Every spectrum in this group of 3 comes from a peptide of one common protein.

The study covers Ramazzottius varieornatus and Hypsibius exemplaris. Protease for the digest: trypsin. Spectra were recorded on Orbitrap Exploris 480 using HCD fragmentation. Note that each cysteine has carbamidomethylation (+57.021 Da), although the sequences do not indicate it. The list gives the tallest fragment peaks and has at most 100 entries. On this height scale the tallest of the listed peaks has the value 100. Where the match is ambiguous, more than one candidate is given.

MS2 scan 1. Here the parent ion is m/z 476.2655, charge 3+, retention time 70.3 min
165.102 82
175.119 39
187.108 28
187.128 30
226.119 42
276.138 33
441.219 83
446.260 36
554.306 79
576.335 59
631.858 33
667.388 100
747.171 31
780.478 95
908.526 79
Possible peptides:
  FQGSVQLLLHER (prob. 99%)
Labelled peaks: 175.119 = y1, 187.108 = int SV, 276.138 = b2, 441.219 = y3, 446.260 = y7-NH3^2+, 554.306 = y4, 576.335 = y10^2+, 631.858 = y11-NH3^2+, 667.388 = y5, 780.478 = y6, 908.526 = y7

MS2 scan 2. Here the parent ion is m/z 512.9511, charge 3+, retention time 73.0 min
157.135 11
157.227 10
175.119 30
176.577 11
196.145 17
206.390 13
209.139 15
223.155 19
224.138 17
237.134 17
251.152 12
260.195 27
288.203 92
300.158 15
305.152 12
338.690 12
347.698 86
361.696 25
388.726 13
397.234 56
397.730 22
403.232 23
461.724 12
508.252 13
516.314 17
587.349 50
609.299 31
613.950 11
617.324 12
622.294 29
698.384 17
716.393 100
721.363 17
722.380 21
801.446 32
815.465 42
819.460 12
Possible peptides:
  HVKDEIVEALDLR (prob. 99%)
Labelled peaks: 175.119 = y1, 209.139 = a2, 237.134 = b2, 288.203 = y2, 305.152 = b5^2+, 361.696 = b6^2+, 403.232 = y3, 516.314 = y4, 587.349 = y5, 609.299 = b5, 698.384 = y6-H2O, 716.393 = y6, 722.380 = b6, 815.465 = y7
Likely interfering peptide: HIGAENVM[Oxidation]ILADIK, charge 3, m/z 513.95; its peaks: 251.152 = b2, 260.195 = y2, 508.252 = b5, 622.294 = b6, 721.363 = b7, 819.460 = y7

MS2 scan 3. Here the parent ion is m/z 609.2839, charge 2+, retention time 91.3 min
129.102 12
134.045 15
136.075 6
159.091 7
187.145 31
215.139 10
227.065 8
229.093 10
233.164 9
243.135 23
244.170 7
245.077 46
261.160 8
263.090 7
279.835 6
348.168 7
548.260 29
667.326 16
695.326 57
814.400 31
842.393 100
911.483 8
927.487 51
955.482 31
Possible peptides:
  RGGNYFFLED (prob. 99%)
Labelled peaks: 134.045 = y1, 136.075 = immonium Y, 215.139 = int LE-CO, 229.093 = int GGN, 233.164 = int FL-CO, 243.135 = int LE, 245.077 = y2-H2O, 261.160 = int FL, 263.090 = y2, 348.168 = b6^2+, 548.260 = b5, 695.326 = b6, 814.400 = a7, 842.393 = b7, 927.487 = a8, 955.482 = b8

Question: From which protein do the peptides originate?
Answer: ABC transporter domain-containing protein (RvY_01623-1, A0A1D1UH11, Ramazzottius varieornatus).

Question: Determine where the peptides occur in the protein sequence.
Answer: HVKDEIVEALDLR (202-214), FQGSVQLLLHER (427-438), RGGNYFFLED (597-606).

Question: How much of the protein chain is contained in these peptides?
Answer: covered=35; length=606 residues; coverage=6%